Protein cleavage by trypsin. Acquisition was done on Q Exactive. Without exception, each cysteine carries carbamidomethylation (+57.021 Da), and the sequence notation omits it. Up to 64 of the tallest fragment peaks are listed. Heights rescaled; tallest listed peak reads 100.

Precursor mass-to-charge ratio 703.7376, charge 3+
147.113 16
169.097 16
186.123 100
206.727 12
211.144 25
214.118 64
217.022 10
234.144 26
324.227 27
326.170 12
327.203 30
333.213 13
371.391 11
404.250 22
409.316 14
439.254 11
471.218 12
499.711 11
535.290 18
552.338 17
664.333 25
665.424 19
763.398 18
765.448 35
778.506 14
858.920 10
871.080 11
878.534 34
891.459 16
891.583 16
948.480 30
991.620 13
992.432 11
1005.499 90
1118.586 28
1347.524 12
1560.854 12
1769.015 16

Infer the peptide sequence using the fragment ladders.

Precursor m/z 703.7376 at 3+ works out to 2108.191 Da neutral mass.

y ions: C-terminus first, starting mass water plus a proton (19.018):
y1 147.113: +128.095 = K
y2 234.144: +87.031 = S
y3 333.213: +99.069 = V
y4 404.250: +71.037 = A
y5 535.290: +131.040 = M
y6 664.333: +129.043 = E
y7 763.398: +99.065 = V
y 891.459: +128.061 = a gap that may be Q, or A + G (this step gives no order)
y 948.480: +57.021 = G
y 1005.499: +57.019 = G
y 1118.586: +113.087 = L/I
Last y ion to MH+: 990.61 = a gap (residues unknown)

b series read N-terminus first; origin at a proton (1.007):
b2 214.118: +213.111 = a gap that may be G + R, or N + V (this step gives no order)
b3 327.203: +113.085 = L/I
b 765.448: +438.245 = a gap (residues unknown)
b 878.534: +113.086 = L/I
b 991.620: +113.086 = L/I

Putting the steps together: <gap 213.111>L<gap 438.245>LLLGG<gap 128.061>VEMAVSK. This is not a full sequence. Each L may be isoleucine.

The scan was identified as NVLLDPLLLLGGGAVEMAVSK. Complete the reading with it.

213.111 Da is NV, whose residues add up to 213.111.
438.245 Da is LDPL, whose residues add up to 438.248.
128.061 Da is GA, whose residues add up to 128.059.
Calculated mass 2108.192 Da; observed 2108.191 Da.

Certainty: 99%
Ion assignments: 147.113 is y1 | 234.144 is y2 | 333.213 is y3 | 404.250 is y4 | 535.290 is y5 | 664.333 is y6 | 763.398 is y7 | 891.459 is y9 | 948.480 is y10 | 1005.499 is y11 | 1118.586 is y12 | 214.118 is b2 | 327.203 is b3 | 765.448 is b7 | 878.534 is b8 | 991.620 is b9 | 186.123 is a2 | 211.144 is int PL | 324.227 is int PLL | 326.170 is int LDP | 439.254 is int LLDP